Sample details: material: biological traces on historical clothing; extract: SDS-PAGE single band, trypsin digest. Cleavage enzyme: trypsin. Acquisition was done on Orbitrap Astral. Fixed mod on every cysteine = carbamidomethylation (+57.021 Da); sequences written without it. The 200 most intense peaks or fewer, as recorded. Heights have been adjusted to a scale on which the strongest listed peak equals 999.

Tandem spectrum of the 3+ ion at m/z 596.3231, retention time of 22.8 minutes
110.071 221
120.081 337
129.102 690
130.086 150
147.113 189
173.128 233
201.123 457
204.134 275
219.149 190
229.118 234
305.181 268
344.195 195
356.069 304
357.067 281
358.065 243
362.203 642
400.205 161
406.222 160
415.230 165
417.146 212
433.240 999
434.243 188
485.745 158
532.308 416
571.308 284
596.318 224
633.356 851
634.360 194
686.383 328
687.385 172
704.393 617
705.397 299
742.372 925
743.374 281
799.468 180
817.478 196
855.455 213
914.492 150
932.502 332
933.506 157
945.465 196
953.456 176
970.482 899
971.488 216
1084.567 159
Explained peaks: 129.102 is y1-H2O; 130.086 is y1-NH3; 147.113 is y1; 173.128 is internal TV-CO; 201.123 is internal TV; 204.134 is y2; 229.118 is internal ID; 305.181 is y3; 344.195 is y4-H2O; 362.203 is y4; 415.230 is y5-H2O; 433.240 is y5; 434.243 is y5 iso1; 485.745 is b9 2+; 532.308 is y6; 571.308 is b5; 596.318 is prec 3+; 633.356 is y7; 634.360 is y7 iso1; 686.383 is y8-H2O; 687.385 is y8-H2O iso1; 704.393 is y8; 705.397 is y8 iso1; 742.372 is b7; 743.374 is b7 iso1; 799.468 is y9-H2O; 817.478 is y9; 855.455 is b8; 914.492 is y10-H2O; 932.502 is y10; 933.506 is y10 iso1; 953.456 is b9-NH3; 970.482 is b9; 971.488 is b9 iso1
First choice: KLAEENGIDLATVAGTGK (prob. 99%)
PTMs: none
Elemental formula: C76H131N21O28
Precursor error: +0.1 ppm
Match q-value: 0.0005
Residues the ladder does not order: K1-E5, N6-G7